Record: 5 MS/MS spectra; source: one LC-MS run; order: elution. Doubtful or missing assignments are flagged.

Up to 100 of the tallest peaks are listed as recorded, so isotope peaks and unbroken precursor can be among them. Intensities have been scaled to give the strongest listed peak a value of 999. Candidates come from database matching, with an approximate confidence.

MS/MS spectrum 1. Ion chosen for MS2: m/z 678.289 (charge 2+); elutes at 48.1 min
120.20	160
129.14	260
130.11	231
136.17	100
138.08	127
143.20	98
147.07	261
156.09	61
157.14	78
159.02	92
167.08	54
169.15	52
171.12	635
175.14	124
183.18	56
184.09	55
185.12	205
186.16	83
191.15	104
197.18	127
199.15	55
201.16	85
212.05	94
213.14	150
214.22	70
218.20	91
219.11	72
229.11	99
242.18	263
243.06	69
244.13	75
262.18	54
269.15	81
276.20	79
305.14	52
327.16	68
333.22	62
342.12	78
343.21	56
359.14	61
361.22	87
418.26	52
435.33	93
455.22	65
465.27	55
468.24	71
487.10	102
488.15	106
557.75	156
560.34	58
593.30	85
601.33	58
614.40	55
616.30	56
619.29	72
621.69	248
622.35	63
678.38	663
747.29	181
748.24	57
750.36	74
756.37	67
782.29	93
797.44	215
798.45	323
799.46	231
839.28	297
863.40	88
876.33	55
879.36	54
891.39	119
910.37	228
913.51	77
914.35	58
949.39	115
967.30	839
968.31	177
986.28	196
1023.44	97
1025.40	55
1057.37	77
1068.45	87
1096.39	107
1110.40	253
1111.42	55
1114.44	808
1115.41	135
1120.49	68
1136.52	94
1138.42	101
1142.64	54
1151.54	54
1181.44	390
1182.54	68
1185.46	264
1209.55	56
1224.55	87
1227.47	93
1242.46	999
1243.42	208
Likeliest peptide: IGAFGYMEC(+57.02)SAK plus a sodium ion in place of a proton (+21.982 Da), site not determined
ID confidence: fairly high
Matched peaks:
ion	m/z
y1	147.07
y2	218.20
y3	305.14
y4	465.27
y5	616.30
y6	747.29
y7	910.37
y8	967.30
y9	1114.44
y9 2+	557.75
y10	1185.46
y10 2+	593.30
y11	1242.46
y11 2+	621.69
b2	171.12
b3	242.18
b8	891.39
b10	1138.42
b11	1209.55
y1-H2O	129.14
y2-NH3	201.16
y8-H2O	949.39
y9-H2O	1096.39
b10-H2O	1120.49
a2	143.20
a4	361.22
a5	418.26
a8	863.40
a9	1023.44
a10	1110.40
a11	1181.44
imm. F	120.20
imm. Y	136.17
y6 isotope	748.24
y8 isotope	968.31
y9 isotope	1115.41
y11 isotope	1243.42

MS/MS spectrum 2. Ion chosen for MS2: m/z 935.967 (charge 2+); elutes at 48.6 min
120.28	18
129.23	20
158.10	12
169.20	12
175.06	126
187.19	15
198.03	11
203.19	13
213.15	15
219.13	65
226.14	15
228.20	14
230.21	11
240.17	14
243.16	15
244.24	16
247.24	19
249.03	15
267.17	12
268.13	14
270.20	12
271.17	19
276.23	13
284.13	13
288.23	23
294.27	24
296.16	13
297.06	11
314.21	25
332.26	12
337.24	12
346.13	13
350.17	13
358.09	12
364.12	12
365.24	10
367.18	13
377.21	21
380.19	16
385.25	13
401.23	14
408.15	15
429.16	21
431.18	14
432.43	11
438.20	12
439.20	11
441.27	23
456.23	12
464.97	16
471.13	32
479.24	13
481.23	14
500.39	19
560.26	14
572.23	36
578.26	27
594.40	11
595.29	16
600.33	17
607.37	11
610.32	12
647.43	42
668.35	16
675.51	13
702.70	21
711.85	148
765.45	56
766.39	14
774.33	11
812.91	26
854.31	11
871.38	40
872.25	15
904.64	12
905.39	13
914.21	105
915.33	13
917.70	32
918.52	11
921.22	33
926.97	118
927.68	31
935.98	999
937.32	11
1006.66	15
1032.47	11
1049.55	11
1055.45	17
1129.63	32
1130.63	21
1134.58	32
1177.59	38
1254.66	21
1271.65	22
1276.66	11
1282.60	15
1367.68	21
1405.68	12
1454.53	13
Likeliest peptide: VFSDEVQQQAQLSTIR, carrying a sodium ion in place of a proton (+21.982 Da) at an undetermined site
ID confidence: very low
Matched peaks:
ion	m/z
y1	175.06
y2	288.23
y11	1271.65
y14 2+	812.91
b2	247.24
b4	471.13
b5	600.33
b11	1282.60
y1-NH3	158.10
y2-H2O	270.20
y2-NH3	271.17
a2	219.13
p-H2O 2+	926.97
imm. F	120.28

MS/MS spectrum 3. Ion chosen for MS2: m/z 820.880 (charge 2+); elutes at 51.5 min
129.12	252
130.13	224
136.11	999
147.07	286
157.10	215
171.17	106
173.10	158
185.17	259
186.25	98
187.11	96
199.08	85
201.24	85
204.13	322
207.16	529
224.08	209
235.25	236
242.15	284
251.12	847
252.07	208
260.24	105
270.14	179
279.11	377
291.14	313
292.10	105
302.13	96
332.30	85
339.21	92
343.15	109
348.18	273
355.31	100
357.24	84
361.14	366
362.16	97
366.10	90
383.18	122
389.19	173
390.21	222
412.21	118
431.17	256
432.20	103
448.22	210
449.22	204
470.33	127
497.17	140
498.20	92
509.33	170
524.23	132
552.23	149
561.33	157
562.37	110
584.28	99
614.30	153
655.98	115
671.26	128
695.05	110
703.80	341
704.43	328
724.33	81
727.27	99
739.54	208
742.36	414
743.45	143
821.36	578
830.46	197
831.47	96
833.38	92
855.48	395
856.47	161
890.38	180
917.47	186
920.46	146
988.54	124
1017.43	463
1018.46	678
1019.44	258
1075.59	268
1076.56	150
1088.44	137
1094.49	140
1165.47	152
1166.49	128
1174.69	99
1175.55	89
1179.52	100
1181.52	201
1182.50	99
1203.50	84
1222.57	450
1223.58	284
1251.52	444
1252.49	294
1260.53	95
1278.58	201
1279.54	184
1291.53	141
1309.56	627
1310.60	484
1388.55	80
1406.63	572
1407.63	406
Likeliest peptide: YAPSGFYIASGDVSGK with a sodium ion in place of a proton (+21.982 Da) (unlocalised)
ID confidence: fairly high
Matched peaks:
ion	m/z
y1	147.07
y2	204.13
y3	291.14
y4	390.21
y6	584.28
y7	671.26
y8	742.36
y9	855.48
y10	1018.46
y11	1165.47
y12	1222.57
y13	1309.56
y14	1406.63
y14 2+	703.80
y15 2+	739.54
b12	1251.52
y1-H2O	129.12
y8-H2O	724.33
y13-H2O	1291.53
y14-H2O	1388.55
a2	207.16
a5	448.22
y8 isotope	743.45
y9 isotope	856.47
y10 isotope	1019.44
y11 isotope	1166.49
y12 isotope	1223.58
b12 isotope	1252.49
y13 isotope	1310.60
y14 isotope	1407.63

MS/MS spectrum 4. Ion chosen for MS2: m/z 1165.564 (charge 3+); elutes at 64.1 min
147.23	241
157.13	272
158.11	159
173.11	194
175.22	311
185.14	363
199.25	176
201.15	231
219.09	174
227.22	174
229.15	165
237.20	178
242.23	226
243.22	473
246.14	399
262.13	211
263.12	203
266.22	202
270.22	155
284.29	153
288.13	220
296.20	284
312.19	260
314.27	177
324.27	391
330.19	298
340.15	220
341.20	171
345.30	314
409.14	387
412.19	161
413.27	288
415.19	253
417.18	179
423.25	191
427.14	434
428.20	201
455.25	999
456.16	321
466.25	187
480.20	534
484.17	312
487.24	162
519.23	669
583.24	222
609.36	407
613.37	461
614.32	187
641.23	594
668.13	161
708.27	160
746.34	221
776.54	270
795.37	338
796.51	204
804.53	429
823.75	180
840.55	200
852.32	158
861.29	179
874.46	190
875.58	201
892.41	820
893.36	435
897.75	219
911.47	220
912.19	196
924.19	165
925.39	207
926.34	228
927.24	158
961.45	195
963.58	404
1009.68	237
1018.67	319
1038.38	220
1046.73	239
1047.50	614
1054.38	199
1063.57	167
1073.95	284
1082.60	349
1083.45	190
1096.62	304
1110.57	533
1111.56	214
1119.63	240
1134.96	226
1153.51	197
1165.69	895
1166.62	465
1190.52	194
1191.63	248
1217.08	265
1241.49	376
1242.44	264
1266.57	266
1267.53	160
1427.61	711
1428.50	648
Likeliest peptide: LESLSAESHRPPGNC(+57.02)GEVN(+0.98)GVIAGVAPSVEAFDK
ID confidence: medium
Other possibilities: LESLSAESHRPPGN(+0.98)C(+57.02)GEVNGVIAGVAPSVEAFDK [very low]
Localization is not certain.
Matched peaks for the first candidate:
ion	m/z
y1	147.23
y2	262.13
y3	409.14
y4	480.20
y5	609.36
y6	708.27
y7	795.37
y8	892.41
y9	963.58
y11	1119.63
y12	1190.52
b2	243.22
b3	330.19
b10	1110.57
b17 2+	911.47
b18 3+	641.23
b19 2+	1018.67
b22 2+	1153.51
b24 2+	1217.08
b25 2+	1266.57
y8-H2O	874.46
b3-H2O	312.19
b6-H2O	583.24
b19-H2O 2+	1009.68
y7 isotope	796.51
y8 isotope	893.36
b10 isotope	1111.56

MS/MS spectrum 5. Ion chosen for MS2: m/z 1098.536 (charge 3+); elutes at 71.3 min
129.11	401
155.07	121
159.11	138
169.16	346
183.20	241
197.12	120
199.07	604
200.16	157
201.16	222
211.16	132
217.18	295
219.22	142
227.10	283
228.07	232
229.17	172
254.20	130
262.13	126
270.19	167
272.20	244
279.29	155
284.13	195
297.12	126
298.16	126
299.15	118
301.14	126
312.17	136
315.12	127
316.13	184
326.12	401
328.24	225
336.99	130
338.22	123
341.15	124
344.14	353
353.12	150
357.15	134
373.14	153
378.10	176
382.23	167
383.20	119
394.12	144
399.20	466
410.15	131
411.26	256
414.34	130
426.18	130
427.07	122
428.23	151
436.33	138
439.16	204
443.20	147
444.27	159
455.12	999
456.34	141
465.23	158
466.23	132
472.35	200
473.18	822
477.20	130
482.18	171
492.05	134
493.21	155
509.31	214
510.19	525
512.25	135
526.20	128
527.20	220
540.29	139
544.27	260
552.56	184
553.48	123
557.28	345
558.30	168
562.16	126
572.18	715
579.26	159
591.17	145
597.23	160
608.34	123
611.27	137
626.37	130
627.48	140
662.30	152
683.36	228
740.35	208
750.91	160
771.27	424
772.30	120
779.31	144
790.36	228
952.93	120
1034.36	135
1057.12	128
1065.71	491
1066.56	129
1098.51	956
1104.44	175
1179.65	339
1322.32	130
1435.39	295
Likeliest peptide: KVPVPEGLDLDAWINEPLSDSESEDERPR picked at isotope +1
ID confidence: fairly high
Elemental formula: C142H222N38O52; Explained intensity: 17%; Bonds covered: 9 of 28
Matched peaks:
ion	m/z
y2	272.20
y3	428.23
y4	557.28
y4 2+	279.29
y8 2+	509.31
y9	1104.44
y18 2+	1065.71
y20 2+	1179.65
y23 2+	1322.32
y25 2+	1435.39
b6 2+	326.12
y2-H2O	254.20
y4-NH3	540.29
b2-NH3	211.16
a3	297.12
imm. W	159.11
y4 isotope	558.30

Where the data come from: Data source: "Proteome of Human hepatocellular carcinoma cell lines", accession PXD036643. This one is from Homo sapiens. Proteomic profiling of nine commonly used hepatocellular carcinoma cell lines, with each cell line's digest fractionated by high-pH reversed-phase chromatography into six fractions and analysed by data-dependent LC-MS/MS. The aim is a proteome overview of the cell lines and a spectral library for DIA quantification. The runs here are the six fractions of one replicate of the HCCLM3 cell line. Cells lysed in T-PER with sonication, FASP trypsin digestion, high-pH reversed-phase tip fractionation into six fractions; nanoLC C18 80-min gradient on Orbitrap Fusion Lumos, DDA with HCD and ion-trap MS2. The sample: run type: fraction series; strain: HCCLM3; material: cultured cells; health: hepatocellular carcinoma; medium: DMEM with 10% fetal bovine serum; extract: whole-cell lysate tryptic peptides, high-pH reversed-phase fractionated; fraction: 4. Protease used: trypsin. MS/MS fragmentation: HCD. Low-resolution MS/MS; allow 0.5 m/z on fragment masses.